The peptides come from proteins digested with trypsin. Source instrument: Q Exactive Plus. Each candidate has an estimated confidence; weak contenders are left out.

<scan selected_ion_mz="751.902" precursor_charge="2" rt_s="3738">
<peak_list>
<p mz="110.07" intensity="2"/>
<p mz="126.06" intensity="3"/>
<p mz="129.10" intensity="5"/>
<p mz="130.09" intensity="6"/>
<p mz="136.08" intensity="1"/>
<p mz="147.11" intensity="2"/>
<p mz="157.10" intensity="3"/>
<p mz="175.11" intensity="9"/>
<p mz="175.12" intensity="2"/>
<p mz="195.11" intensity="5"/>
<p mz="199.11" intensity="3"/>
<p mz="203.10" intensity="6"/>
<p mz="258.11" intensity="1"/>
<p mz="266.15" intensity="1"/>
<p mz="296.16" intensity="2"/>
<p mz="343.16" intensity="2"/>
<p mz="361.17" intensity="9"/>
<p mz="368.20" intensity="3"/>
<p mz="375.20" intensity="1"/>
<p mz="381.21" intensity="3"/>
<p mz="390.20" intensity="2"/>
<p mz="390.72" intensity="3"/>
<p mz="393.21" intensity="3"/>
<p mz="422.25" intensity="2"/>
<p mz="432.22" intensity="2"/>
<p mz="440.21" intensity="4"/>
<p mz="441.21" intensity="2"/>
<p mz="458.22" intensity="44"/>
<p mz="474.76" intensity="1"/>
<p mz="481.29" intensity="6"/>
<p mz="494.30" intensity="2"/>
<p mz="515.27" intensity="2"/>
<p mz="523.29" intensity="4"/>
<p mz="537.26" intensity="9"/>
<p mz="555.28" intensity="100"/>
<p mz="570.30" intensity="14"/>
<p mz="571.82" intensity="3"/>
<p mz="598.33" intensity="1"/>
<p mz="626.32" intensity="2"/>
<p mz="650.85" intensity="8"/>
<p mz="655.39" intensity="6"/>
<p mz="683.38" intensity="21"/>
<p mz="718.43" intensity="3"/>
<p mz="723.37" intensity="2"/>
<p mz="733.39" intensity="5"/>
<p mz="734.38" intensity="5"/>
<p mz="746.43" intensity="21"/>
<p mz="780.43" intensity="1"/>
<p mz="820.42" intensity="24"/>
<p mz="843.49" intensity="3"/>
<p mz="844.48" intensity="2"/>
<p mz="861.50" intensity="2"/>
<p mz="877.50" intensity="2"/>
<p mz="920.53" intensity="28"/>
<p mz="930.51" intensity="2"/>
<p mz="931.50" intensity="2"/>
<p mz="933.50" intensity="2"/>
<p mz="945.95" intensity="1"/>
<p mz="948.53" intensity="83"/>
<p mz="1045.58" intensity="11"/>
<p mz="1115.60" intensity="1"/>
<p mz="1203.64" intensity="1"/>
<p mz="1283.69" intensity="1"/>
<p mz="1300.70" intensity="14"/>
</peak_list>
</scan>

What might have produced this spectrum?
TTPNRLPPAPPPTGS
Probability: 99%
Other candidates: none

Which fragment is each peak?
175.11 = a2, 195.11 = internal PP, 199.11 = internal TP, 203.10 = b2, 266.15 = internal PPA, 296.16 = internal PPT, 343.16 = y4-H2O, 361.17 = y4, 368.20 = internal PNR, 390.72 = b7^2, 393.21 = internal PPPT, 440.21 = y5-H2O, 458.22 = y5, 474.76 = b9^2, 481.29 = internal PNRL, 523.29 = b10^2, 537.26 = y6-H2O, 555.28 = y6, 570.30 = b5, 571.82 = b11^2, 626.32 = y7, 650.85 = y13^2, 655.39 = a6, 683.38 = b6, 723.37 = y8, 780.43 = b7, 820.42 = y9, 877.50 = b8, 920.53 = a9, 930.51 = b9-H2O, 931.50 = b9-NH3, 933.50 = y10, 948.53 = b9, 1045.58 = b10, 1203.64 = y12, 1300.70 = y13

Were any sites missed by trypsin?
The peptide has 1, after R5.

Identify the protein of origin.
Dynamin-2A (DRP2A, Q9SE83), residues 896 to 910 (other genes whose proteins hold it: 4).

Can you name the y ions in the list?
y4, y5, y6, y7, y8, y9, y10, y12 and y13.

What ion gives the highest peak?
Ion: y6. m/z: 555.28. Corresponds to the last 6 residues (PPPTGS), charge 1+.